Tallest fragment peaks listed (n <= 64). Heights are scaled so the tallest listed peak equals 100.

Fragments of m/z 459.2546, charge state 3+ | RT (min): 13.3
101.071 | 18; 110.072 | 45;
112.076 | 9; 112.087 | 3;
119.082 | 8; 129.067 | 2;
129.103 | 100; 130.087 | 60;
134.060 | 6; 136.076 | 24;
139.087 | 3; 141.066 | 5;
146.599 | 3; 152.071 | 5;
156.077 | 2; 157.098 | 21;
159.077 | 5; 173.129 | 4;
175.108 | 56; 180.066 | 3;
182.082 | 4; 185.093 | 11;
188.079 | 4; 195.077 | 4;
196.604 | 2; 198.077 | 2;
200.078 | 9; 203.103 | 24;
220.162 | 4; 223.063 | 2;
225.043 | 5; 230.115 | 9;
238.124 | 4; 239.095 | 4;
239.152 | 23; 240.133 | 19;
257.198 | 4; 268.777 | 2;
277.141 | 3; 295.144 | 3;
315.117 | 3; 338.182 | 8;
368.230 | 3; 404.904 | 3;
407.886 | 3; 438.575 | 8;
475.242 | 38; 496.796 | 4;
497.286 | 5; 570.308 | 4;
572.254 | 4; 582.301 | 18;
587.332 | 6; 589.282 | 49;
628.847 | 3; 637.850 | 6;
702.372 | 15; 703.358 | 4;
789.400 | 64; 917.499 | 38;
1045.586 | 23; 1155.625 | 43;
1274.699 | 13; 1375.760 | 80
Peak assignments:
| m/z | ion |
|---|---|
| 182.082 | y(1) |
| 338.182 | y(2) |
| 475.242 | y(3) |
| 238.124 | y(3)++ |
| 589.282 | y(4) |
| 295.144 | y(4)++ |
| 702.372 | y(5) |
| 789.400 | y(6) |
| 917.499 | y(7) |
| 1045.586 | y(8) |
| 587.332 | y(9)++ |
| 1274.699 | y(10) |
| 637.850 | y(10)++ |
| 203.103 | b(2) |
| 572.254 | y(4)-NH3 |
| 1155.625 | y(9)-H2O |
| 628.847 | y(10)-H2O++ |
| 185.093 | b(2)-H2O |
| 175.108 | a(2) |
| 230.115 | internal-TQ |
| 257.198 | internal-KK |
| 101.071 | imm(Q) |
| 110.072 | imm(H) |
| 112.087 | imm(R-NH3) |
| 136.076 | imm(Y) |
Peptide: TTQKKSLNHRY
Probability correct: 0.99
Formula: C59H98N20O18
Mass error: +3.8 ppm
Cleavages seen: 10 of 10
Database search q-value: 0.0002
Protein match: Metalloproteinase inhibitor 2 (TIMP2, P16035)
Location: 138-148
Species: Homo sapiens
Measured neutral mass: 1374.742 Da
Stretches of unproven order: none

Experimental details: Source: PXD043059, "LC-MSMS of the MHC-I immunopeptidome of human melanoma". Taxon: Homo sapiens. Conditions of this sample: extract: MHC class I immunoprecipitated peptides. The experiment did not involve protease digestion of the sample. MS instrument: orbitrap.